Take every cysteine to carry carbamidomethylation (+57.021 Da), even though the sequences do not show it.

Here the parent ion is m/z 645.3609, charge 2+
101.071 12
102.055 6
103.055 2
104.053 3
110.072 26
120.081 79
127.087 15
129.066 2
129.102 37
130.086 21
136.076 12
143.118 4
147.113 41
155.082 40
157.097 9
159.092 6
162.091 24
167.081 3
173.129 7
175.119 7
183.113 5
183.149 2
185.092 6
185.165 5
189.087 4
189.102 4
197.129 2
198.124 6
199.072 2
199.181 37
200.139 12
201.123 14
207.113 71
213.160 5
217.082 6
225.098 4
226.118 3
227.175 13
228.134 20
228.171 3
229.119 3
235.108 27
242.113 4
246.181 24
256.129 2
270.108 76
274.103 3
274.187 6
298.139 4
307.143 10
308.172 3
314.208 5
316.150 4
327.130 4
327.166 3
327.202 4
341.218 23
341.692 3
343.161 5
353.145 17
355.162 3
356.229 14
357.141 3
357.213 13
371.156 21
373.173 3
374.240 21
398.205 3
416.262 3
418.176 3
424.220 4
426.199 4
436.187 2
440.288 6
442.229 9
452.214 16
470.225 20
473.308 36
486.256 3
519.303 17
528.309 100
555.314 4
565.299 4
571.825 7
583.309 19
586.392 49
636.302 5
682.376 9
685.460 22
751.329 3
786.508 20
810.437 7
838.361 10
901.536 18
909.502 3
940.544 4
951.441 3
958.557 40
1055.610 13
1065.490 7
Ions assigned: [(147.113, "y1"), (246.181, "y2"), (374.240, "y3"), (473.308, "y4"), (586.392, "y5"), (685.460, "y6"), (786.508, "y7"), (901.536, "y8"), (958.557, "y9"), (1055.610, "y10"), (528.309, "y10^2"), (571.825, "y11^2"), (235.108, "b2"), (129.102, "y1-18"), (130.086, "y1-17"), (228.171, "y2-18"), (356.229, "y3-18"), (357.213, "y3-17"), (940.544, "y9-18"), (519.303, "y10-18^2"), (207.113, "a2"), (127.087, "int(PG-28)"), (155.082, "int(PG)"), (157.097, "int(SP-28)"), (167.081, "int(SP-18)"), (173.129, "int(TV-28)"), (183.113, "int(TV-18)"), (185.092, "int(SP)"), (185.165, "int(VI-28)"), (189.087, "int(DT-28)"), (199.072, "int(DT-18)"), (200.139, "int(VQ-28)"), (201.123, "int(TV)"), (213.160, "int(VI)"), (217.082, "int(DT)"), (228.134, "int(VQ)"), (242.113, "int(SPG)"), (270.108, "int(PGD)"), (274.103, "int(GDT)"), (298.139, "int(DTV-18)"), (314.208, "int(TVI)"), (316.150, "int(DTV)"), (327.202, "int(VQV)"), (357.141, "int(SPGD)"), (371.156, "int(PGDT)"), (373.173, "int(GDTV)"), (440.288, "int(VIVQ)"), (470.225, "int(PGDTV)"), (583.309, "int(PGDTVI)"), (101.071, "immonium Q"), (120.081, "immonium F")]
Proposed peptides:
* FSPGDTVIVQVK	firm
PTMs: none
Molecular formula: C59H96N14O18
Monoisotopic mass: 1288.7027 Da
Share of listed intensity explained: 74%
Residues the ladder does not order: none
Another precursor seems to contribute: LINLSDSLECK (2+), giving b2 227.175, y2 307.143, b3 341.218, y3 436.187, y5 636.302, y6 751.329, y7 838.361, y8 951.441, y9 1065.490

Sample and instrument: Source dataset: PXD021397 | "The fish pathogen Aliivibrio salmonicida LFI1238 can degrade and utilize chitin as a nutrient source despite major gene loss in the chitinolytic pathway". Sample origin: Aliivibrio salmonicida LFI1238. Sample conditions: strain: LFI1238; medium: minimal medium with 1% beta-chitin as sole carbon source; time: mid-exponential phase. Proteolytic enzyme: trypsin. Run on Q Exactive, fragmented with HCD.